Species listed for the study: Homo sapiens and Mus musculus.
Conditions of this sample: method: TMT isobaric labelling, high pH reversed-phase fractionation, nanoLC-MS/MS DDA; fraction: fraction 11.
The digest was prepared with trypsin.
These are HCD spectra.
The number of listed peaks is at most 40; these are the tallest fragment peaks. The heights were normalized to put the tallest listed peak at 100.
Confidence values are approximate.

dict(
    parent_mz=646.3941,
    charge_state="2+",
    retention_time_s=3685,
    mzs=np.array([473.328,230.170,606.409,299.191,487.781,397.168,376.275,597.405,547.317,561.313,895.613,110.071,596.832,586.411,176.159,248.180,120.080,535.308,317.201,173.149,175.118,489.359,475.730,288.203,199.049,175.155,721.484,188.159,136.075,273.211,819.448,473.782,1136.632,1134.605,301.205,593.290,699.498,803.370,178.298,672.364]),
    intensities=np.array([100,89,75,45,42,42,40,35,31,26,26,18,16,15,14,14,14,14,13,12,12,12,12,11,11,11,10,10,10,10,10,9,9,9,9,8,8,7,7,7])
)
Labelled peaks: 376.275 -> y1 +K(tmt); 473.328 -> y2 +P; 586.411 -> y3 +L; 699.498 -> y4 +L; 895.613 -> y6 +PV; 397.168 -> b1 +(tmt)-S(ph); 593.290 -> b3 +PV; 819.448 -> b5 +LL; 721.484 -> b5-H3PO4; 597.405 -> precursor-H3PO4++; 230.170 -> intact tag
Candidate: (tmt)-S(ph)PVLLPK(tmt)
Certainty: 0.99
Also possible: none found
Mods: a TMT 6/10/11-plex tag on the N-terminus, phosphorylation on S1 and a TMT 6/10/11-plex tag on K7 | Calculated monoisotopic mass: 1290.7718 Da | Mass error: +1.4 ppm | Explained intensity: 44% | Backbone bonds with an ion: 5 of 6 | Protein's organism: Mus musculus | Precursor neutral mass: 1290.774 Da | Order taken from the database: P2-V3